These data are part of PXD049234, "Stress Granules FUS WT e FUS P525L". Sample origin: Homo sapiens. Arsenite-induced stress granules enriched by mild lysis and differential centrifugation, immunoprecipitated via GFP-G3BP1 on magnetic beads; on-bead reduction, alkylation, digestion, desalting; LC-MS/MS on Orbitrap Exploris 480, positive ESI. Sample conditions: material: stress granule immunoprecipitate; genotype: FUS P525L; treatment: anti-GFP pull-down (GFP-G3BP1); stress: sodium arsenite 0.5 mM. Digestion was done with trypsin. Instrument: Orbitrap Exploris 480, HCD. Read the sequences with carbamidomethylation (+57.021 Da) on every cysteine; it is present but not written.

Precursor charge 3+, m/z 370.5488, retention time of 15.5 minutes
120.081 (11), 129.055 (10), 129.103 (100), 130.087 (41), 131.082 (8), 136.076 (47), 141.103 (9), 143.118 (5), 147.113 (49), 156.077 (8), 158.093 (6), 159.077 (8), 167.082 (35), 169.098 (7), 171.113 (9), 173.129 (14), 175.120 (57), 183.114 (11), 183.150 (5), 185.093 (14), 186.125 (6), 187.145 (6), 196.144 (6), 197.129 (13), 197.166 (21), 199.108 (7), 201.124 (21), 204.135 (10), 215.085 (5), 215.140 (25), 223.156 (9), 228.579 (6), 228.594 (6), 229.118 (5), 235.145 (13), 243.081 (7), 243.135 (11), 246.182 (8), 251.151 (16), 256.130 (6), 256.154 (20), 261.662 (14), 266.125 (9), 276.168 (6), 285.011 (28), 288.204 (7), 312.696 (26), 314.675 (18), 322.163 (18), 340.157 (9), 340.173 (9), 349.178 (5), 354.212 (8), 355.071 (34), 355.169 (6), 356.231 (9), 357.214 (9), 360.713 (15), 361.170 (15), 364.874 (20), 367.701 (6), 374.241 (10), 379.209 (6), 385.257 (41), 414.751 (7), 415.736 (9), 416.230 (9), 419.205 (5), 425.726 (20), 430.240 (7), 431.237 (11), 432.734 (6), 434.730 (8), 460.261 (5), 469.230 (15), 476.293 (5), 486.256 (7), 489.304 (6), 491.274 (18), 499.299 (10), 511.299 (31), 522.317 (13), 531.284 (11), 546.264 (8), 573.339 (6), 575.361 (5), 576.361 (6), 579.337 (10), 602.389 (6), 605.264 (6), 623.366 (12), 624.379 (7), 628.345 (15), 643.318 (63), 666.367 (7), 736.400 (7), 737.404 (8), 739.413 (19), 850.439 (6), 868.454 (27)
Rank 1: KIEDLHQVK
Estimated confidence: 0.99
Close rivals: n/a
Modified residues: none
Formula: C49H84N14O15
Calculated mass: 1108.6241 Da
Precursor mass error: +0.5 ppm
Neutral mass: 1108.625 Da
Stretches of unproven order: none
Peak assignments: 147.11 -> y1, 246.18 -> y2, 374.24 -> y3, 511.30 -> y4, 256.15 -> y4++, 624.38 -> y5, 312.70 -> y5++, 739.41 -> y6, 868.45 -> y7, 434.73 -> y7++, 491.27 -> y8++, 486.26 -> b4, 736.40 -> b6, 432.73 -> b7++, 129.10 -> y1-H2O, 130.09 -> y1-NH3, 356.23 -> y3-H2O, 357.21 -> y3-NH3, 850.44 -> y7-H2O, 425.73 -> y7-H2O++, 469.23 -> b4-NH3, 364.87 -> precursor-NH3+++, 379.21 -> LHQ internal